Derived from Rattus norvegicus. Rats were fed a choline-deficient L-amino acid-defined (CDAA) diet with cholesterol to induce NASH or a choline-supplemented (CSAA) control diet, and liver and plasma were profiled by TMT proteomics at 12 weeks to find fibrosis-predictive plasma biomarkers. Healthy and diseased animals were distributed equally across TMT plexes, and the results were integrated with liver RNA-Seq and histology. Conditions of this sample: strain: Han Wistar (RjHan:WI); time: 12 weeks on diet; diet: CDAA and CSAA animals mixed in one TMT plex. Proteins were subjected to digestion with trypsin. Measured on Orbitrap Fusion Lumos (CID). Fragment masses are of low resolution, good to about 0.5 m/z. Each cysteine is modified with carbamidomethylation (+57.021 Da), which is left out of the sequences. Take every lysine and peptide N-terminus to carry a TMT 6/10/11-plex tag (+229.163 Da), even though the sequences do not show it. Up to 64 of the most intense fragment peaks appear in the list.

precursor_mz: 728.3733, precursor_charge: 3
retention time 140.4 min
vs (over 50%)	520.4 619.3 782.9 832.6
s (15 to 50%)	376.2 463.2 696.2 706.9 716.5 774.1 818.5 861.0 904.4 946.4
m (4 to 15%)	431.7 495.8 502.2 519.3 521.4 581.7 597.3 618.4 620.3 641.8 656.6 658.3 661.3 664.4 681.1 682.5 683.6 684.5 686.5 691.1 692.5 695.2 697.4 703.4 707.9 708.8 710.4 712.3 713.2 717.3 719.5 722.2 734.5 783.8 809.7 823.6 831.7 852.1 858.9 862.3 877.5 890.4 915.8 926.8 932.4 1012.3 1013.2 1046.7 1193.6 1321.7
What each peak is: 376.2 is y1 | 431.7 is y6 2+ | 463.2 is y2 | 495.8 is y7 2+ | 502.2 is y3-H2O | 520.4 is y3 | 521.4 is y3 M+1 | 597.3 is b9 2+ | 619.3 is y4 or b4 | 661.3 is b10 2+ | 716.5 is b5 or b11-H2O 2+ | 774.1 is b12-H2O 2+ or y12-H2O 2+ | 782.9 is y12 2+ or b12 2+ | 818.5 is y13 2+ | 823.6 is b13-H2O 2+ | 832.6 is b13 2+ | 861.0 is b14 2+ | 862.3 is y6 | 904.4 is b15 2+ or y15 2+ | 932.4 is b7 | 1046.7 is b8 | 1193.6 is b9 | 1321.7 is b10
Candidate: FNGAPTDNFQQDVGSK, confident, 99%
Molecular formula: C90[13C]8H149N23[15N]2O31
Cleavages seen: 8 of 15
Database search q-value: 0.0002
Protein's organism: Rattus norvegicus
Neutral mass: 2182.098 Da